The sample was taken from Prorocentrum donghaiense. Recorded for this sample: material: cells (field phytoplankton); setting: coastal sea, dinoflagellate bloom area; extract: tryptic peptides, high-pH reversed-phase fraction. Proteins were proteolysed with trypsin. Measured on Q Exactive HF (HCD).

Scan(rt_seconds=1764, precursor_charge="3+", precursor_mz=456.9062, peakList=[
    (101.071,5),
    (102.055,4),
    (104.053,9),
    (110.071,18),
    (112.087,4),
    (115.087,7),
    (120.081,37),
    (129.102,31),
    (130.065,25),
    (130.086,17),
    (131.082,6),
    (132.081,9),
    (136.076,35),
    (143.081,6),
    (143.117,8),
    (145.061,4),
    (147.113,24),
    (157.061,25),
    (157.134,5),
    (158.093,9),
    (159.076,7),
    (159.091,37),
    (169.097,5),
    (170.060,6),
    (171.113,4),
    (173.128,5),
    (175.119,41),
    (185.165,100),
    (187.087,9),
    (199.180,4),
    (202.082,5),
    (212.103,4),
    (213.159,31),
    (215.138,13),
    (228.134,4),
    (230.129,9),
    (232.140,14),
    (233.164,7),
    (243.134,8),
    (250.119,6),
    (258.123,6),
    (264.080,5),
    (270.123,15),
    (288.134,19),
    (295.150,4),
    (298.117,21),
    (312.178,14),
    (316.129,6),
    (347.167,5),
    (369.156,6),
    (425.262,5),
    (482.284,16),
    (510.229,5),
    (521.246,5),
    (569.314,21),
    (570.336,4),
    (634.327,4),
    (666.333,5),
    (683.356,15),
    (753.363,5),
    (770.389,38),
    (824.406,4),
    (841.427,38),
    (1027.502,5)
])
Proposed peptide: VLEWASNSGLHR 0.99
Mods: none; Theoretical neutral mass: 1367.6946 Da; Share of listed intensity explained: 60%; Backbone bonds with an ion: 10 of 11; Protein match: Uncharacterized protein (PCOR1329_LOCUS17479, A0ABN9R4B2); Observed mass: 1367.697 Da
Labelled peaks:
175.119  y1
312.178  y2
425.262  y3
482.284  y4
569.314  y5
683.356  y6
770.389  y7
841.427  y8
1027.502  y9
213.159  b2
158.093  y1-NH3
295.150  y2-NH3
666.333  y6-NH3
753.363  y7-NH3
824.406  y8-NH3
185.165  a2
131.082  internal AS-CO
143.117  internal GL-CO
145.061  internal SG
159.076  internal AS
171.113  internal GL
202.082  internal SN
215.138  internal LE-CO
230.129  internal WA-CO
243.134  internal LE
258.123  internal WA
288.134  internal EW-CO
298.117  internal EW-H2O
316.129  internal EW
102.055  immonium E
110.071  immonium H
112.087  immonium R-NH3
159.091  immonium W